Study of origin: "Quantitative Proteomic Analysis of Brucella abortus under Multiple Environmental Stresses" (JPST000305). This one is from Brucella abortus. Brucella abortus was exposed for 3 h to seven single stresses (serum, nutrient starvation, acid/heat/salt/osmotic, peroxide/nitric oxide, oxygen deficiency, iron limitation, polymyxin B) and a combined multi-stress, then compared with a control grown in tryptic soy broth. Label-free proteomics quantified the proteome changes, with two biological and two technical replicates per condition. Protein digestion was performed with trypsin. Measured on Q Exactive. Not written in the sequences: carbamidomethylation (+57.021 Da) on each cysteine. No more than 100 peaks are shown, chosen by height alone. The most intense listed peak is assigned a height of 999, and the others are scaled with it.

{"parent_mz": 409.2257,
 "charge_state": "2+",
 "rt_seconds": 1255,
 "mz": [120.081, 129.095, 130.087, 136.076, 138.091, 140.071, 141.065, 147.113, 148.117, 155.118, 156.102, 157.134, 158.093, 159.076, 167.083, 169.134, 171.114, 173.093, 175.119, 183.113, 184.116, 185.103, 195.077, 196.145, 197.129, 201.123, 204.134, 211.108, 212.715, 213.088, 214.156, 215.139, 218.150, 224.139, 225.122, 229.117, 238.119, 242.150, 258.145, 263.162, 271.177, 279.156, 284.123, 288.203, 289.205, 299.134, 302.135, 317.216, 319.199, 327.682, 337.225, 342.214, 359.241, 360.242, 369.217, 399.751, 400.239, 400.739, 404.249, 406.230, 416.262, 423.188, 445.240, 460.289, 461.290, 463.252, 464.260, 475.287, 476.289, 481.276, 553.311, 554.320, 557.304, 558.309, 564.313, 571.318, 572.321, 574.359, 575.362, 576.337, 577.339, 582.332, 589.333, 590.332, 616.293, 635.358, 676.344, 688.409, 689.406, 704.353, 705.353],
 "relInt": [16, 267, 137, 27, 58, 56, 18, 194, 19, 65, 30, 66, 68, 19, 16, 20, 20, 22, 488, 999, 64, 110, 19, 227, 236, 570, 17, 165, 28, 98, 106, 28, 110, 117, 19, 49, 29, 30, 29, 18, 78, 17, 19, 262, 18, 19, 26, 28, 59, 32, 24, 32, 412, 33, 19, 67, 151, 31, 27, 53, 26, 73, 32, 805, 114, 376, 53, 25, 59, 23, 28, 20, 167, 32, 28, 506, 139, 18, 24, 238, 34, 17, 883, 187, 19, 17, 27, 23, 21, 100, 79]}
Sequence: EVETALR (confidence 99%)
Elemental formula: C34H60N10O13; Calculated monoisotopic mass: 816.4341 Da; Share of listed intensity explained: 48%; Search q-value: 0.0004; Protein: Accessory factor UbiK family protein (BruAb1_1516, Q57BZ0); Precursor neutral mass: 816.437 Da
Peak assignments:
158.093  y1-NH3
173.093  int TA
175.119  y1
201.123  a2
211.108  b2-H2O
229.117  b2
271.177  y2-NH3
284.123  int ETA-H2O
288.203  y2
289.205  y2 isotope
302.135  int ETA
342.214  y3-NH3
359.241  y3
360.242  y3 isotope
460.289  y4
461.290  y4 isotope
571.318  y5-H2O
572.321  y5-H2O isotope
589.333  y5
590.332  y5 isotope
688.409  y6
689.406  y6 isotope